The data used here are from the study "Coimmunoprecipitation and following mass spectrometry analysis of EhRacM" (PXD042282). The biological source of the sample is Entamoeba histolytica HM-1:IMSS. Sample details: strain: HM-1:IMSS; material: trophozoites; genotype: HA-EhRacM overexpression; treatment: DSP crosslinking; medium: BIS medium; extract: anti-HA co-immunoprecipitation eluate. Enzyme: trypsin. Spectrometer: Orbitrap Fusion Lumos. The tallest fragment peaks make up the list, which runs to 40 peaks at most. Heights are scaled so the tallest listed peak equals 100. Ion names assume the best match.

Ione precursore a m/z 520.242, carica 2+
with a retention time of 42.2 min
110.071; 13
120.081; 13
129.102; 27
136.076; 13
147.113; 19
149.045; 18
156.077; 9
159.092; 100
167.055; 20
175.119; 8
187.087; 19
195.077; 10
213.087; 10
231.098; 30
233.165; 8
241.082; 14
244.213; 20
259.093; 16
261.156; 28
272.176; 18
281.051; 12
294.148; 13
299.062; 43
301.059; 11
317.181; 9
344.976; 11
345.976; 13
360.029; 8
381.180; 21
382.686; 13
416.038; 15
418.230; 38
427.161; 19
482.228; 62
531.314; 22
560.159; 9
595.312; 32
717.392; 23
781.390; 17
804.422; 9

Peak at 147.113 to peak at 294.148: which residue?
A gap of 147.035 fits methionine (M) with oxidation, residue mass 147.035.

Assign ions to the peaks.
147.113,y1 +K
294.148,y2 +M[Oxidation]
381.180,y3 +S
482.228,y4 +T
595.312,y5 +I
781.390,y6 +W
259.093,b2 +EE
129.102,y1-H2O
317.181,y3-CH4SO
418.230,y4-CH4SO
531.314,y5-CH4SO
717.392,y6-CH4SO
382.686,y6-NH3^2
241.082,b2-H2O
427.161,b3-H2O
231.098,a2
159.092,imm(W)

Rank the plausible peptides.
EEWITSM[Oxidation]K
Confidence: 99%
Other candidates: none found

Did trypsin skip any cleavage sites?
None were missed.